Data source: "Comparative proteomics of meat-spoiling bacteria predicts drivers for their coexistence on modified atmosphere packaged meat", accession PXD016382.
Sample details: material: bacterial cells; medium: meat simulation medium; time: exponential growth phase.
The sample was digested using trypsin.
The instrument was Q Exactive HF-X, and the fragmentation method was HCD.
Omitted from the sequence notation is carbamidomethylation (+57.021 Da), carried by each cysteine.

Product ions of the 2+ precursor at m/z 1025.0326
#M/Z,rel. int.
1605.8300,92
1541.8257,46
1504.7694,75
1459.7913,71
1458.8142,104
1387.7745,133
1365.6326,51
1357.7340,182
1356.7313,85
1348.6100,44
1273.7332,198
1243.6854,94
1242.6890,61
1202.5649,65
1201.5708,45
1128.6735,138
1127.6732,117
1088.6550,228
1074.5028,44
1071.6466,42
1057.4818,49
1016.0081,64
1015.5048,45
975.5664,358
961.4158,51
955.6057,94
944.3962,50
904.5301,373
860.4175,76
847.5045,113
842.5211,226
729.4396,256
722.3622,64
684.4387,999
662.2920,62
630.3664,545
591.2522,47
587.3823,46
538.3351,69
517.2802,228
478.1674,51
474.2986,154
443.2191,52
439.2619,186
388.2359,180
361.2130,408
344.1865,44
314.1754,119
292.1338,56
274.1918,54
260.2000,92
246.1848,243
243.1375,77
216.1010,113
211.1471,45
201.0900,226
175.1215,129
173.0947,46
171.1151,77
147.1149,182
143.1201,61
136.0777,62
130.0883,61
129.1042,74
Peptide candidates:
1) GLADSM(+15.99)ANGQLAGYPLIDVK, 99%
Monoisotopic mass: 2048.0248 Da; Precursor error: +12.6 ppm; From protein: Elongation factor G (fusA, A0A1D2JVD7); Position in protein: 542-561; Organism: Brochothrix thermosphacta; Measured neutral mass: 2048.051 Da
Fragment assignments:
147.1149 → y1
246.1848 → y2
361.2130 → y3
474.2986 → y4
587.3823 → y5
684.4387 → y6
847.5045 → y7
904.5301 → y8
975.5664 → y9
1088.6550 → y10
1273.7332 → y12
1387.7745 → y13
1458.8142 → y14
171.1151 → b2
591.2522 → b6
662.2920 → b7
961.4158 → b10
1074.5028 → b11
1202.5649 → b13
1365.6326 → b14
129.1042 → y1-H2O
130.0883 → y1-NH3
344.1865 → y3-NH3
944.3962 → b10-NH3
1057.4818 → b11-NH3
1348.6100 → b14-NH3
143.1201 → a2
211.1471 → int. PL
292.1338 → int. AGY
439.2619 → int. PLID
538.3351 → int. PLIDV
136.0777 → immonium Y
Probable co-eluting peptide: AEIETM(+15.99)NDGDILVLENVR (2+), giving y1 175.1215, b2 201.0900, y2 274.1918, b3 314.1754, y3 388.2359, b4 443.2191, y4 517.2802, y5 630.3664, y6 729.4396, y7 842.5211, y8 955.6057, y11 1242.6890, y12 1356.7313